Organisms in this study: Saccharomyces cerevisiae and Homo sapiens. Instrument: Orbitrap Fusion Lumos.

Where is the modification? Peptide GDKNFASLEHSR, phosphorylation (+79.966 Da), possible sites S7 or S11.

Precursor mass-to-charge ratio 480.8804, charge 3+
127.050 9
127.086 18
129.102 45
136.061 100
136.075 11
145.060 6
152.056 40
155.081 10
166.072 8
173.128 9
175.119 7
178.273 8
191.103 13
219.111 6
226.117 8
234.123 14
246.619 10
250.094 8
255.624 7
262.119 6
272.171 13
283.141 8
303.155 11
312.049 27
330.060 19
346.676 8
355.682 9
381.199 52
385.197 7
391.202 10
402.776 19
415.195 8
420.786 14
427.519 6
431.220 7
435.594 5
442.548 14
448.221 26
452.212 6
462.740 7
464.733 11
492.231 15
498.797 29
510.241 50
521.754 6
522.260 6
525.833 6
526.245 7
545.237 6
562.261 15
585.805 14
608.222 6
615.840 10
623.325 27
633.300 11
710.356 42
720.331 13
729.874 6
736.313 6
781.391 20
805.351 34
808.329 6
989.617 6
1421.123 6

Modification at S11 explains y4 at 608.222 and b7 at 720.331; modification at S7 does not. The peptide is GDKNFASLEHS[Phospho]R, with the modification on S11.

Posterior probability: 0.99
Marked peaks:
* 145.060 = a2
* 175.119 = y1
* 191.103 = y3-H3PO4²⁺
* 255.624 = y4-H3PO4²⁺
* 283.141 = b3-H2O
* 355.682 = y6-H3PO4²⁺
* 381.199 = y3-H3PO4
* 391.202 = y7-H3PO4²⁺
* 415.195 = b4
* 448.221 = precursor-H3PO4³⁺
* 464.733 = y8-H3PO4²⁺
* 510.241 = y4-H3PO4
* 521.754 = y9-H3PO4²⁺
* 522.260 = y9-H3PO4²⁺ isotope
* 545.237 = b5-NH3
* 562.261 = b5
* 585.805 = y10-H3PO4²⁺
* 608.222 = y4
* 623.325 = y5-H3PO4
* 633.300 = b6
* 710.356 = y6-H3PO4
* 720.331 = b7
* 781.391 = y7-H3PO4
* 808.329 = y6